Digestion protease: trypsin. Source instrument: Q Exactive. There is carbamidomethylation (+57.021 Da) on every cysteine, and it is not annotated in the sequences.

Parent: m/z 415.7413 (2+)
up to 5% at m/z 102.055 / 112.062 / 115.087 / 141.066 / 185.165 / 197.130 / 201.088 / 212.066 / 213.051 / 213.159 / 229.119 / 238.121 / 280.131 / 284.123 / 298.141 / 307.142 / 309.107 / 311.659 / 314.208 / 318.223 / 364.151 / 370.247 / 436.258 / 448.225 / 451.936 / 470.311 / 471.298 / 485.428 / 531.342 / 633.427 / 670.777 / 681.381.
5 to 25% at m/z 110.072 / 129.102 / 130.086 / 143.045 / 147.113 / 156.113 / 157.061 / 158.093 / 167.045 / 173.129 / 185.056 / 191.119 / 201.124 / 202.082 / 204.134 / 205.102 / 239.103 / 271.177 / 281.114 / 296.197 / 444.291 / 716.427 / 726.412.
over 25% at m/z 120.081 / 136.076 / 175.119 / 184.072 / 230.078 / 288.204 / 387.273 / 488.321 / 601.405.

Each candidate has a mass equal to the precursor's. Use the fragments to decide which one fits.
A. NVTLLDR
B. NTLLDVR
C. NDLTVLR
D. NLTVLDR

Option: C; peptide: NDLTVLR. Count of matched b and y ions: 2 for A, 2 for B, 7 for C and 2 for D.

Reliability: near certain, 99%
Labelled peaks:
y(1)-NH3	158.093
int TV-CO	173.129
y(1)	175.119
int VL-CO	185.165
int TV	201.124
a(2)	202.082
b(2)-H2O	212.066
b(2)-NH3	213.051
int VL	213.159
int DL	229.119
b(2)	230.078
y(2)-NH3	271.177
y(2)	288.204
int LTV-H2O	296.197
int LTV	314.208
y(3)-NH3	370.247
y(3)	387.273
y(4)-H2O	470.311
y(4)-NH3	471.298
y(4)	488.321
y(5)	601.405
y(6)	716.427